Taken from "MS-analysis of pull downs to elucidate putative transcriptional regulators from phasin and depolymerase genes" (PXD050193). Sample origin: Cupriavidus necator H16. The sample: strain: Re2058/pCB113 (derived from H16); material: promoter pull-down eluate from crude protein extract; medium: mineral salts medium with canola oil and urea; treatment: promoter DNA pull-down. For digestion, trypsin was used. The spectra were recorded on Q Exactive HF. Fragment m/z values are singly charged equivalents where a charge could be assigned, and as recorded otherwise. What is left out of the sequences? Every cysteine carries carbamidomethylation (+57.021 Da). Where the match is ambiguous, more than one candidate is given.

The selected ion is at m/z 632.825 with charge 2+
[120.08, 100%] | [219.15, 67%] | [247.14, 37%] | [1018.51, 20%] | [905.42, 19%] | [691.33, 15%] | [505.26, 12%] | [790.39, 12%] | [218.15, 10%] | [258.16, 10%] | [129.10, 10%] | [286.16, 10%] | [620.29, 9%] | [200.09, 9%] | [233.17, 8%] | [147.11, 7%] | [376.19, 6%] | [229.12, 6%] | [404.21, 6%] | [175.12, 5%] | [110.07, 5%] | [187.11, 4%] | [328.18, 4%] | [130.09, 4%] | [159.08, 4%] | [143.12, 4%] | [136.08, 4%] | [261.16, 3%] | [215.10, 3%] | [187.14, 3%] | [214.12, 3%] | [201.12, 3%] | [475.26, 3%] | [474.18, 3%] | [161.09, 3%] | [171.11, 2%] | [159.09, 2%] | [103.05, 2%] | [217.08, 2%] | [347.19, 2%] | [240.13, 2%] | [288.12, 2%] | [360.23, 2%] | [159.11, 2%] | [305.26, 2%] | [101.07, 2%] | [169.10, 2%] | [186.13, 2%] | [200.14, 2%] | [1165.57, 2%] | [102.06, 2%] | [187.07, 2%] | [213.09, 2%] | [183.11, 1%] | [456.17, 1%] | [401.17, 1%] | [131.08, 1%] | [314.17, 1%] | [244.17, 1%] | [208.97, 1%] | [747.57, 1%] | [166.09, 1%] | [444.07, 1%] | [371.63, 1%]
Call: VFLDVADTGEAK
Assignment confidence: 0.99
Lower-ranked matches: none
Modifications: none | Formula: C56H89N13O20 | Explained intensity: 83% | Bonds covered: 11 of 11 | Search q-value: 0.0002 | Neutral mass: 1263.635 Da
Labelled peaks: 147.11: y1 | 218.15: y2 | 347.19: y3 | 404.21: y4 | 505.26: y5 | 620.29: y6 | 691.33: y7 | 790.39: y8 | 905.42: y9 | 1018.51: y10 | 1165.57: y11 | 247.14: b2 | 360.23: b3 | 475.26: b4 | 129.10: y1-18 | 130.09: y1-17 | 200.14: y2-18 | 201.12: y2-17 | 219.15: a2 | 131.08: int(TG-28) | 143.12: int(VA-28) | 159.08: int(TG) | 171.11: int(VA) | 187.07: int(AD) | 187.11: int(DV-28) | 215.10: int(DV) | 217.08: int(DT) | 229.12: int(LD) | 233.17: int(FL-28) | 261.16: int(FL) | 288.12: int(ADT) | 328.18: int(LDV) | 376.19: int(FLD) | 401.17: int(DVAD) | 102.06: imm E | 120.08: imm F